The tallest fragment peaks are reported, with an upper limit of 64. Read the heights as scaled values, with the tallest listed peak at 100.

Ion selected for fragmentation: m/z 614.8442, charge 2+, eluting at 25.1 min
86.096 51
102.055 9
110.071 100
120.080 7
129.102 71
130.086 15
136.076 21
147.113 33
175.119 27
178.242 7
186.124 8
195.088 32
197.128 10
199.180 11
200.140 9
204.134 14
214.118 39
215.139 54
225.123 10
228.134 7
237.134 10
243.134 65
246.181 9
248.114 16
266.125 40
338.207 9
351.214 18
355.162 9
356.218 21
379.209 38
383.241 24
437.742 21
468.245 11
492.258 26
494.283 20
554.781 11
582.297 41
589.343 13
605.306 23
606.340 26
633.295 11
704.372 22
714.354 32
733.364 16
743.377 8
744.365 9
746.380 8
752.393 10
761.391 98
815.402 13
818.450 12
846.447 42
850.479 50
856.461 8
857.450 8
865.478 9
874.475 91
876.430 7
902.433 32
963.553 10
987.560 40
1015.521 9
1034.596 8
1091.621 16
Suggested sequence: HGAIPE[Methyl]NIHVK
Est. probability: 80%
Lower-ranked matches: none of these [20%]
Measured neutral mass: 1227.674 Da
Labelled peaks:
- imm(L/I), 86.096
- imm(H), 110.071
- y1-H2O, 129.102
- y1-NH3, 130.086
- y1, 147.113
- b2, 195.088
- y2, 246.181
- b3-H2O, 248.114
- b3, 266.125
- a4, 351.214
- int(PE[Methyl]N), 355.162
- b4, 379.209
- y3, 383.241
- int(IPE[Methyl]N), 468.245
- b9++, 492.258
- int(PE[Methyl]NIH), 605.306
- int(PE[Methyl]NIHV), 704.372
- b7, 733.364
- a8, 818.450
- b8, 846.447
- y7, 850.479
- y9, 1034.596
- y10, 1091.621

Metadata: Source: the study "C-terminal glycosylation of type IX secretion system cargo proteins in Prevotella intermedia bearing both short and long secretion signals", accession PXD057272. Material from Prevotella intermedia ATCC 25611 = DSM 20706 was analysed. Conditions of this sample: strain: ATCC 25611; medium: brain-heart infusion and tryptic soy broth with hemin, vitamin K and cysteine; time: 24 h growth. The enzyme used for digestion was trypsin. Recorded on Orbitrap Fusion Lumos.